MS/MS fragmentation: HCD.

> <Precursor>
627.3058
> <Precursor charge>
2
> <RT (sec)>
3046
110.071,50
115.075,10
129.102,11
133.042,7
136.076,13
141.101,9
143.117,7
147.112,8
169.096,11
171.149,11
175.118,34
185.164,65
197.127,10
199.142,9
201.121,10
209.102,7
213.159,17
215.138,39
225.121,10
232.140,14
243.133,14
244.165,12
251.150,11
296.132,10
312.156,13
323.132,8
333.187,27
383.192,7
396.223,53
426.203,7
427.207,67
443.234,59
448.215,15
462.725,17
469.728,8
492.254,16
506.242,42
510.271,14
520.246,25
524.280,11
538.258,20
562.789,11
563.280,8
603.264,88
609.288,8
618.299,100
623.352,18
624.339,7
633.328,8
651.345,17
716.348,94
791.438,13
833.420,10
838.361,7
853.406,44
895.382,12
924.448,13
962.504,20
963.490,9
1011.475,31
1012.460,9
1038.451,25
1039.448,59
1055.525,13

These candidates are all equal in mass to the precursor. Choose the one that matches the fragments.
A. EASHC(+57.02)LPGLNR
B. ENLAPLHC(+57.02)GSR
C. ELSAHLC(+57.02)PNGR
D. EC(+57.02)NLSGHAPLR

Candidate C: ELSAHLC(+57.02)PNGR. Matched b and y ion counts: 2 for A, 2 for B, 15 for C and 2 for D.

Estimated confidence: 0.99
Peak labels:
110.071  H immonium
133.042  C(cam) immonium
175.118  y1
201.121  int(LS)
209.102  int(AH)
215.138  a2
225.121  b2-H2O
232.140  y2
243.133  b2
251.150  int(HL)
296.132  int(SAH)
312.156  b3-H2O
383.192  b4-H2O
427.207  y7^2
443.234  y4
462.725  y8^2
506.242  y9^2
520.246  b5-H2O
538.258  b5
562.789  y10^2
603.264  y5
618.299  precursor-H2O^2
623.352  a6
633.328  b6-H2O
651.345  b6
716.348  y6
853.406  y7
924.448  y8
1011.475  y9